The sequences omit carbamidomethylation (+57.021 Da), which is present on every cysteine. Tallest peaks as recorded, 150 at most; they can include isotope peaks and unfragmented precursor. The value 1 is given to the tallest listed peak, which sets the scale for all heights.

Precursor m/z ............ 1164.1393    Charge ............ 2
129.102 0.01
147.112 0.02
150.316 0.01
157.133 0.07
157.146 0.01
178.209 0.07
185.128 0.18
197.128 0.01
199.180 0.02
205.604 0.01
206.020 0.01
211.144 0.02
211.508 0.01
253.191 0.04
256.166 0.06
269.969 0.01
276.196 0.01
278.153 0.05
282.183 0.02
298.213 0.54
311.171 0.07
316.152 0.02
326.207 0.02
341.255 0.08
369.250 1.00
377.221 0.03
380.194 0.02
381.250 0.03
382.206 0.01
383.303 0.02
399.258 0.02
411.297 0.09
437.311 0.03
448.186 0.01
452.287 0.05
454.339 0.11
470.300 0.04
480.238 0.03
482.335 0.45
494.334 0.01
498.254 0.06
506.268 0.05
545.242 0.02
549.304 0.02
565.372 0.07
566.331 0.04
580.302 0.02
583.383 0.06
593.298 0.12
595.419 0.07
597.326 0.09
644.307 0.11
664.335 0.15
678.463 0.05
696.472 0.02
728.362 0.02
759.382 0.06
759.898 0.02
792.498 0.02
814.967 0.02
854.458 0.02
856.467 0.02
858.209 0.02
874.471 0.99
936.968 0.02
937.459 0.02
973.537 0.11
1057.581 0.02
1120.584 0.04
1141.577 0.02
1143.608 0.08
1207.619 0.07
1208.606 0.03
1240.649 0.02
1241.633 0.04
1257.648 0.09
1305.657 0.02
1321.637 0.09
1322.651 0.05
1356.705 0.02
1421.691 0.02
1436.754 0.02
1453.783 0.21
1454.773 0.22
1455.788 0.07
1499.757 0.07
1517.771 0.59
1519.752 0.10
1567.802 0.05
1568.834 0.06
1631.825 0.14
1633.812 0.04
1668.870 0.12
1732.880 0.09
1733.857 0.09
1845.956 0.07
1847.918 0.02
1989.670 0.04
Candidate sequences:
* AIIAIITNPVNSM[Oxidation]VPIASEVMK [99%]
Modified residues: oxidation on M13
Formula: C103H179N25O31S2
Monoisotopic mass: 2326.2640 Da
Mass error: +0.0 ppm
Share of listed intensity explained: 79%
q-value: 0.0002
Protein: Malate dehydrogenase (LOC113495992, A0A7E5VRR1)
Protein positions: 140-161
Precursor neutral mass: 2326.264 Da
Peak assignments: y1 147.11 | y2 278.15 | y3 377.22 | y4 506.27 | y5 593.30 | y6 664.34 | y8 874.47 | y9 973.54 | y10 1120.58 | y11 1207.62 | y12 1321.64 | y14 1517.77 | y14++ 759.38 | y15 1631.83 | y16 1732.88 | y17 1845.96 | b2 185.13 | b3 298.21 | b4 369.25 | b5 482.34 | b6 595.42 | b7 696.47 | b14 1453.78 | y1-H2O 129.10 | y8-H2O 856.47 | y11-CH4SO 1143.61 | y12-CH4SO 1257.65 | y14-H2O 1499.76 | y16-CH4SO 1668.87 | b7-H2O 678.46 | b8-H2O 792.50 | a2 157.13 | a4 341.26 | a5 454.34 | internal-PV 197.13 | internal-PI 211.14 | internal-PIA 282.18 | internal-NPV 311.17 | internal-SEV 316.15 | internal-VPIA 381.25 | internal-AIIT 399.26 | internal-IIAI 411.30 | internal-VNSM[Oxidation] 448.19 | internal-PIASE 498.25 | internal-PVNSM[Oxidation] 545.24 | internal-PIASEV 597.33 | internal-PVNSM[Oxidation]V 644.31 | y12 M+1 1322.65

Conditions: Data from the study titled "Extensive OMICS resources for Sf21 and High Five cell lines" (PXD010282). The study covers Spodoptera frugiperda and Trichoplusia ni. The peptides result from digestion with trypsin. Where isotope peaks gave a fragment's charge, it was converted to its singly charged m/z.